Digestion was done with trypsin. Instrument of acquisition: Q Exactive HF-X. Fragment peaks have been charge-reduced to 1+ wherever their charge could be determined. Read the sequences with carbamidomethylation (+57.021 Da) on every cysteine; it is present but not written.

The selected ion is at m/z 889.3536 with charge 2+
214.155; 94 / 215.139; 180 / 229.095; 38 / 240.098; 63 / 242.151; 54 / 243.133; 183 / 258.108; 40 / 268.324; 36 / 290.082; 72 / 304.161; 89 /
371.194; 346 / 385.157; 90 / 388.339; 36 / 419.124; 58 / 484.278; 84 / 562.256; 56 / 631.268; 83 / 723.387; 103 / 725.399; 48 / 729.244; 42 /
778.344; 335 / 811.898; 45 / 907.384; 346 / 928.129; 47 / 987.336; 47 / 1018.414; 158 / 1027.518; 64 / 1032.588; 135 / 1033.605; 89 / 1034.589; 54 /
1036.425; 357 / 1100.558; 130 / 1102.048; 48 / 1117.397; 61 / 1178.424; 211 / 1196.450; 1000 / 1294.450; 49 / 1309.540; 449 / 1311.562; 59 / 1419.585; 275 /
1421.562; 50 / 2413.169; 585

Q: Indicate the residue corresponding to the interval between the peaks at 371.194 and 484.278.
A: Taking the difference yields 113.084, in agreement with leucine or isoleucine (L/I), residue mass 113.084.

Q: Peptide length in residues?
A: Its length is 13 residues.

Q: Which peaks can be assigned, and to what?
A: 304.161 (y2+), 562.256 (y4+), 729.244 (y5+), 1294.450 (y9+), 243.133 (b2+), 371.194 (b3+), 484.278 (b4+), 631.268 (y5-H3PO4+), 778.344 (y6-H3PO4+), 907.384 (y7-H3PO4+), 987.336 (y7-H2O+), 1036.425 (y8-H3PO4+), 1196.450 (y9-H3PO4+), 1309.540 (y10-H3PO4+), 215.139 (a2+), 214.155 (int QL-CO), 240.098 (int EQ-H2O), 242.151 (int QL), 258.108 (int EQ), 290.082 (int CE), 419.124 (int CEE)

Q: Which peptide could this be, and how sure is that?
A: LEQLCEEFS(ph)EEER 99%

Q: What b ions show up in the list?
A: b2, b3 and b4.

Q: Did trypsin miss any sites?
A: It has none.